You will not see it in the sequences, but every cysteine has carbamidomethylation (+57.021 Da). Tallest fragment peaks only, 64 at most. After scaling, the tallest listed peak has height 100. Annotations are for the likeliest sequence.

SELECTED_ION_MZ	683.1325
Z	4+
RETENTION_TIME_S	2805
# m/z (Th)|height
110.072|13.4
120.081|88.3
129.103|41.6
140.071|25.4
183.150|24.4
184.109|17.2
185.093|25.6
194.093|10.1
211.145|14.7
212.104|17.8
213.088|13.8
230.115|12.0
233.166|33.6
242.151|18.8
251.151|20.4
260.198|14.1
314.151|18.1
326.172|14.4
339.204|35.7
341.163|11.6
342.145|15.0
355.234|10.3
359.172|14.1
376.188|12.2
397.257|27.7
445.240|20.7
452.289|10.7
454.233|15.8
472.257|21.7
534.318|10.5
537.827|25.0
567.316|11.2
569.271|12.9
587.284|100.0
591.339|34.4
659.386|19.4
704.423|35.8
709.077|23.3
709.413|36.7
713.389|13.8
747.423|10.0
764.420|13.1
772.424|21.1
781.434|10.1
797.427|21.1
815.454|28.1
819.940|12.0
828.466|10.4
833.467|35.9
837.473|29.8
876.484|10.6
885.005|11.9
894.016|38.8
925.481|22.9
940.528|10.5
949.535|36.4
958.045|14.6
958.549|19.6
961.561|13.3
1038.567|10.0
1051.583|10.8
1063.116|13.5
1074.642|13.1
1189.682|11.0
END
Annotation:
260.198 y_2 +LK
397.257 y_3 +H
534.318 y_4 +H
591.339 y_5 +G
704.423 y_6 +I
833.467 y_7 +E
961.561 y_8 +K
1074.642 y_9 +L
537.827 y_9²⁺
1189.682 y_10 +D
659.386 y_11²⁺ +K
837.473 y_14²⁺ +LQD
894.016 y_15²⁺ +L
958.045 y_16²⁺ +Q
1063.116 y_18²⁺ +PL
709.077 y_18³⁺
747.423 y_19³⁺ +D
230.115 b_2 +QT
129.103 y_1-H2O
815.454 y_7-H2O
772.424 y_13-NH3²⁺
828.466 y_14-H2O²⁺
885.005 y_15-H2O²⁺
949.535 y_16-NH3²⁺
212.104 b_2-H2O
213.088 b_2-NH3
359.172 b_3-H2O
472.257 b_4-H2O
587.284 b_5-H2O
797.427 b_7-H2O
925.481 b_8-H2O
1038.567 b_9-H2O
183.150 internal PL-CO
211.145 internal PL
242.151 internal LQ
251.151 internal HL
326.172 internal IDP
339.204 internal PLQ
355.234 internal LQL
376.188 internal FID
452.289 internal PLQL
454.233 internal DPLQ
110.072 immonium H
120.081 immonium F
709.413 y_18³⁺ M+1
958.549 y_16²⁺ M+1
Top hit: QTFIDPLQLLQDKDLKEIGHHLK
Estimated confidence: 99%
PTMs: none; Elemental formula: C124H201N33O36; Cleavages seen: 16 of 22; From protein: Endophilin-A3 (SH3GL3, Q99963)

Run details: In terms of species, the sample is from Homo sapiens. The peptides come from proteins digested with trypsin. The fragments were produced by HCD.